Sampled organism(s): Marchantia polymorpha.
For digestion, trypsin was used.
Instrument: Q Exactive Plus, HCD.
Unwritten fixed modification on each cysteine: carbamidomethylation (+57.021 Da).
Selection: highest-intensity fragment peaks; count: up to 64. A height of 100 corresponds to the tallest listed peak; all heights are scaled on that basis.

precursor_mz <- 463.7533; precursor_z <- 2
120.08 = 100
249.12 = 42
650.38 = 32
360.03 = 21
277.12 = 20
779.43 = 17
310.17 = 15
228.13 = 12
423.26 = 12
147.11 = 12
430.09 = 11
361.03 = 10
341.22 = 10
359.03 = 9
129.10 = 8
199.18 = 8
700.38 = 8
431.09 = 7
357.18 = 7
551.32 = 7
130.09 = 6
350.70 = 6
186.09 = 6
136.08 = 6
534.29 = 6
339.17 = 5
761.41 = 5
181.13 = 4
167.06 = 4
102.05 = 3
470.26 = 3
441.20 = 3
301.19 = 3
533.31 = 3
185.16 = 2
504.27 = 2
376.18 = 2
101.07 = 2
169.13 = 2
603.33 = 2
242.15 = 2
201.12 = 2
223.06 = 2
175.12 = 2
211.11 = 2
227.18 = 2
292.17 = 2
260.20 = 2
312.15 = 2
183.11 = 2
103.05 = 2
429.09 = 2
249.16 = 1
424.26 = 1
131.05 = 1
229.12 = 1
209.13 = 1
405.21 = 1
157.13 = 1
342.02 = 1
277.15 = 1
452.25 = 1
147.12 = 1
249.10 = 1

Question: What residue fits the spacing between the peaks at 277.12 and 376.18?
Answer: They sit 99.06 apart, and that matches valine (V) (residue mass 99.07).

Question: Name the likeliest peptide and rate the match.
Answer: FEVQLYK (prob. 0.99)

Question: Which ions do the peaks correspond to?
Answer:
ion	m/z
y1 +K	147.11
y2 +Y	310.17
y3 +L	423.26
y4 +Q	551.32
y5 +V	650.38
y6 +E	779.43
b2 +FE	277.12
b3 +V	376.18
y1-H2O	129.10
y1-NH3	130.09
y2-H2O	292.17
y4-H2O	533.31
y4-NH3	534.29
y6-H2O	761.41
a2	249.12
internal EV-CO	201.12
internal EV-H2O	211.11
internal VQ	228.13
internal EV	229.12
internal QL	242.15
internal EVQ-H2O	339.17
internal VQL	341.22
internal EVQ	357.18
internal QLY	405.21
internal EVQL	470.26
Imm-Q	101.07
Imm-E	102.05
Imm-F	120.08
Imm-Y	136.08